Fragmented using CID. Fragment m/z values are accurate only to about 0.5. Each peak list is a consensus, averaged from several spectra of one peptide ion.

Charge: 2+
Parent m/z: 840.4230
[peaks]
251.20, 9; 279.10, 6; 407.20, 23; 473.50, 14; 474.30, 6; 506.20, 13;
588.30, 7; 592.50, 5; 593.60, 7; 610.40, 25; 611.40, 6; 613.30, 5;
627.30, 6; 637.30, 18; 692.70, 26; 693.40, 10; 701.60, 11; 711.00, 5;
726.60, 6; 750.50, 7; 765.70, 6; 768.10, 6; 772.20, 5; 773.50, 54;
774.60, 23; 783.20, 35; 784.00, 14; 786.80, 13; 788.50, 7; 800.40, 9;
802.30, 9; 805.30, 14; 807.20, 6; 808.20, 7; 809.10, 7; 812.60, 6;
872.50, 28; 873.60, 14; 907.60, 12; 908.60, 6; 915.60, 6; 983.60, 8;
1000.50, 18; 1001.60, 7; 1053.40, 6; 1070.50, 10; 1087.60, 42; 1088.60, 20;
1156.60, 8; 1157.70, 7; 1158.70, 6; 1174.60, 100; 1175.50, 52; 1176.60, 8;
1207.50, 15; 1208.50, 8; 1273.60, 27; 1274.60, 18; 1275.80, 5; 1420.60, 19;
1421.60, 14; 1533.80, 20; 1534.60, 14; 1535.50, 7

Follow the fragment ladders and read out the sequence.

The precursor has m/z 840.4230 and charge 2+, which gives a neutral mass of 1678.831 Da.

y series, reading in from the C-terminus, initial value water plus a proton (19.018):
y 473.50: +454.48 = an open gap
y 610.40: +136.90 = H
y 773.50: +163.10 = Y
y 872.50: +99.00 = V
y 1000.50: +128.00 = K/Q
y 1087.60: +87.10 = S
y 1174.60: +87.00 = S
y 1273.60: +99.00 = V
From the final y ion to the whole peptide (MH+): 406.24 = an open gap

Starting from a proton (1.007), the b series reads from the N-terminus:
b2 279.10: +278.09 = tentatively D + Y, or F + M, or M + M(+15.99), order unknown
b3 407.20: +128.10 = K/Q
b4 506.20: +99.00 = V
b 1070.50: +564.30 = an open gap
b 1207.50: +137.00 = H
b 1420.60: +213.10 = tentatively G + R, or N + V, order unknown
b 1533.80: +113.20 = L/I
Subtract the last b ion from the whole peptide (MH+, less water): 128.03 = K/Q

Putting the steps together: <gap 278.09>(K/Q)VSS(K/Q)VYH<gap 213.10>L(K/Q). This is not a full sequence. L stands for leucine or isoleucine, which have the same mass.

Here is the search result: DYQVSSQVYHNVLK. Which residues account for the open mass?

DY accounts for the 278.09 gap (calc. 278.090).
NV accounts for the 213.10 gap (calc. 213.111).
Total: 1678.831 Da calculated, 1678.831 Da from the precursor.

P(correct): 0.99
Ions assigned: 473.50 [y4+]; 610.40 [y5+]; 773.50 [y6+]; 872.50 [y7+]; 1000.50 [y8+]; 1087.60 [y9+]; 1174.60 [y10+]; 1273.60 [y11+]; 637.30 [y11++]; 701.60 [y12++]; 783.20 [y13++]; 279.10 [b2+]; 407.20 [b3+]; 506.20 [b4+]; 1070.50 [b9+]; 1207.50 [b10+]; 1420.60 [b12+]; 711.00 [b12++]; 1533.80 [b13+]; 592.50 [y5-H2O+]; 983.60 [y8-NH3+]; 1156.60 [y10-H2O+]; 1053.40 [b9-NH3+]; 251.20 [a2+]; 611.40 [y5+ isotope]; 774.60 [y6+ isotope]; 873.60 [y7+ isotope]; 1001.60 [y8+ isotope]; 1088.60 [y9+ isotope]; 1175.50 [y10+ isotope]; 1208.50 [b10+ isotope]; 1274.60 [y11+ isotope]; 1421.60 [b12+ isotope]